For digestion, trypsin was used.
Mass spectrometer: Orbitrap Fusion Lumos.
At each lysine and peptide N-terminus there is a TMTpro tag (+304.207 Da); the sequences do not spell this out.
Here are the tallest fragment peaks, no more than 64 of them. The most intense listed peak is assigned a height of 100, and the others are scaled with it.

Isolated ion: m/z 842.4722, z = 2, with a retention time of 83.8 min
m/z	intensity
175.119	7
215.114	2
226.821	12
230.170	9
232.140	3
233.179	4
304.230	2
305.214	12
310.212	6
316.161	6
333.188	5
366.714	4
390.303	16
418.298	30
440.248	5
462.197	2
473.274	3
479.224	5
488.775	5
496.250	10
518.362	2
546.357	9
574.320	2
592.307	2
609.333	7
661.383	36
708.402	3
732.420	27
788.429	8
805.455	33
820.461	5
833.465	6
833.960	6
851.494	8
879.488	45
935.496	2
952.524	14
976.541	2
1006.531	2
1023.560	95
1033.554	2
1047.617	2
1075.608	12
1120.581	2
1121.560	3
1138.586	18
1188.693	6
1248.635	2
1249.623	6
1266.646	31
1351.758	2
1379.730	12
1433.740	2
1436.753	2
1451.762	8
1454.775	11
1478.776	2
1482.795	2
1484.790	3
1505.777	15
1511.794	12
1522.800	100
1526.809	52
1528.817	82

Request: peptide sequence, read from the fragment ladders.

The precursor has m/z 842.4722 and charge 2+, which gives a neutral mass of 1682.930 Da.

Reading the y ions from the C-terminus, with water plus a proton (19.018) as the start:
y1 175.119: +156.101 = R
y2 232.140: +57.021 = G
y3 333.188: +101.048 = T
y4 496.250: +163.062 = Y
y5 609.333: +113.083 = L/I
y6 708.402: +99.069 = V
y7 805.455: +97.053 = P
y8 952.524: +147.069 = F
y9 1023.560: +71.036 = A
y10 1138.586: +115.026 = D
y11 1266.646: +128.060 = Q
From: last y ion; to: whole peptide (MH+); difference: 417.29 = L/I with the terminal +304.21

The b series is read from the N-terminus and starts from a proton (1.007):
b1 418.298: +417.291 = L/I with the terminal +304.21
b2 546.357: +128.059 = Q
b3 661.383: +115.026 = D
b4 732.420: +71.037 = A
b5 879.488: +147.068 = F
b6 976.541: +97.053 = P
b7 1075.608: +99.067 = V
b8 1188.693: +113.085 = L/I
b9 1351.758: +163.065 = Y
The gap from the last b ion to the whole peptide (MH+, less water) is 314.17, which corresponds to a stretch that the mass alone does not identify

The peptide comes out as LQDAFPVLYTGR, calculated mass 1682.932 Da. The steps do not tell L from I, so the letters chosen there are not shown by the ladders.

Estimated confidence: 99%
Peak labels:
- y1, 175.119
- y2-17, 215.114
- y2, 232.140
- whole tag, 305.214
- PVL internal, 310.212
- y3-17, 316.161
- y3, 333.188
- a1, 390.303
- b1, 418.298
- QDAF internal, 462.197
- PVLY internal, 473.274
- y4-17, 479.224
- y4, 496.250
- a2, 518.362
- b2, 546.357
- PVLYT internal, 574.320
- y5-17, 592.307
- y5, 609.333
- b3, 661.383
- y6, 708.402
- b4, 732.420
- y7-17, 788.429
- y7, 805.455
- prec-18^2, 833.465
- prec-17^2, 833.960
- a5, 851.494
- b5, 879.488
- y8-17, 935.496
- y8, 952.524
- b6, 976.541
- y9-17, 1006.531
- y9, 1023.560
- a7, 1047.617
- b7, 1075.608
- y10-18, 1120.581
- y10-17, 1121.560
- y10, 1138.586
- b8, 1188.693
- y11-18, 1248.635
- y11-17, 1249.623
- y11, 1266.646
- b9, 1351.758